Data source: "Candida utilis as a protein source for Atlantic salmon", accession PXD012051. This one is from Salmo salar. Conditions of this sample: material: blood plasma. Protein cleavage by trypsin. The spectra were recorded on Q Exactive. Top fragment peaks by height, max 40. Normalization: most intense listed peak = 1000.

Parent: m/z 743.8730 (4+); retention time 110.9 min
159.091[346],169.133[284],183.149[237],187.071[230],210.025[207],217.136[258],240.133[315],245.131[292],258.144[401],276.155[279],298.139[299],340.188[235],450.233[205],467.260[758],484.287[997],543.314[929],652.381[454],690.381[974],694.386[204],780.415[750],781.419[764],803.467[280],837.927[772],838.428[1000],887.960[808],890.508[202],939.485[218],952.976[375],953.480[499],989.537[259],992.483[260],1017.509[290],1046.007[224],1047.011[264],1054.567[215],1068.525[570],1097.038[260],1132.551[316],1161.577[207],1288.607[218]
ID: KQLNPAETGEMVDGDRLEWLFGPLEK (confident, 99%)
Elemental formula: C132H206N34O42S
Monoisotopic mass: 2971.4750 Da
Intensity explained: 76%
Cleavages seen: 14 of 25
Protein: Plasma protease C1 inhibitor isoform X1 (LOC106609962, A0ABM3F5N5)
Residues: 157-182
Taxon: Salmo salar
Order taken from the database: K1-N4, P5-A6, M11-V12, G14-D15, R16-E18, G22-L24, E25-K26
Assigned peaks:
immonium W	159.091
GE internal	187.071
b2-NH3	240.133
y2-H2O	258.144
y2	276.155
PAE internal	298.139
PLE internal	340.188
b4-NH3	467.260
b4	484.287
y5	543.314
b6	652.381
y6	690.381
y11^2	694.386
y13^2	780.415
b7	781.419
y7	803.467
y14^2	837.927
y14^2 isotope	838.428
b9	939.485
y16^2	952.976
y16^2 isotope	953.480
y8	989.537
b18^2	992.483
y17^2	1017.509
y18^2	1046.007
b10	1068.525